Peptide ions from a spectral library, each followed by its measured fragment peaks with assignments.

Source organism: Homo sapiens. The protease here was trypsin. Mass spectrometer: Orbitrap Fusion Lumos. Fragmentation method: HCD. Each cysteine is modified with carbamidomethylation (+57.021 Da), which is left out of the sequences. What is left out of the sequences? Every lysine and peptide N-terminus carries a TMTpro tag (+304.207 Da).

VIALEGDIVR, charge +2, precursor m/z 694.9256
[110.071, 2] [120.081, 3] [136.521, 3] [136.968, 2] [137.079, 3]
[158.092, 3] [y1-NH3] [175.119, 39] [y1] [178.402, 7] [178.408, 100] [179.048, 3]
[230.170, 10] [233.180, 3] [236.070, 4] [257.161, 8] [y2-NH3] [274.187, 8] [y2]
[284.087, 2] [305.214, 10] [whole tag] [351.247, 2] [370.245, 3] [y3-NH3] [376.288, 14] [a1]
[387.271, 59] [y3] [404.283, 44] [b1] [415.182, 4] [internal LEGD] [415.769, 5] [485.271, 3] [y4-NH3]
[486.219, 3] [502.298, 2] [y4] [517.367, 19] [b2] [559.319, 35] [y5] [588.404, 25] [b3]
[599.304, 2] [688.361, 5] [y6] [701.488, 15] [b4] [753.409, 7] [801.447, 10] [y7]
[830.530, 13] [b5] [872.482, 20] [y8] [900.480, 3] [929.414, 2] [957.498, 9]
[985.566, 44] [y9] [1002.578, 50] [b7] [1084.633, 9] [1115.662, 12] [b8] [1138.650, 2]
[1156.669, 7] [1159.678, 14] [1209.686, 3] [1210.681, 10] [1213.694, 4]
[1214.702, 6] [1215.698, 7] [1216.699, 8] [1226.709, 26] [1227.706, 83]
[1228.705, 97] [1231.716, 53] [1232.720, 63] [1233.724, 95] [1255.699, 3]
[1256.698, 6] [1257.705, 6] [1260.712, 4] [1263.721, 4]
Reliability: 99%